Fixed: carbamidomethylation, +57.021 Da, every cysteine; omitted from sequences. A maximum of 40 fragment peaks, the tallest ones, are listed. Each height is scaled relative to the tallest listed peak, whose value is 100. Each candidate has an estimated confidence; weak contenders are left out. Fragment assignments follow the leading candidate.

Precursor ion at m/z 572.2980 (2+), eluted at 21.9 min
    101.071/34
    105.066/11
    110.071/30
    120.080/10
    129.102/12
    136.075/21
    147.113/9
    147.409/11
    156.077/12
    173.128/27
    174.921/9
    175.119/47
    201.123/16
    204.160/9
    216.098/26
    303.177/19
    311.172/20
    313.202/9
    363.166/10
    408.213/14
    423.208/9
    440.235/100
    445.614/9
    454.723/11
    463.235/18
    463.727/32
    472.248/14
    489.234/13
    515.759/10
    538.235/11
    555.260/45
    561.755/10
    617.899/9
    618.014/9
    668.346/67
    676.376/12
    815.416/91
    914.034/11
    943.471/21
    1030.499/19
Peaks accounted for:
ion	m/z
Imm-Q	101.071
Imm-H	110.071
Imm-F	120.080
a2	173.128
y1	175.119
b2	201.123
int SQ	216.098
y2	303.177
b3-H2O	311.172
int SQF	363.166
y6(2+)	408.213
y3-NH3	423.208
y3	440.235
y7-H2O(2+)	463.235
y7-NH3(2+)	463.727
y7(2+)	472.248
y8(2+)	515.759
y4-NH3	538.235
y4	555.260
y5	668.346
y6	815.416
y7	943.471
y8	1030.499
ID: LSQFIDHQR
Conf.: secure
Not ruled out: none
Formula: C50H78N16O15; Mass error: -1.6 ppm; Explained intensity: 79%; Backbone bonds with an ion: 8 of 8; Measured neutral mass: 1142.581 Da; Residues whose order the peaks leave open: none

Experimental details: Recorded for this sample: run type: standard. The fragmentation method was HCD. Sample: chemically synthesised peptides.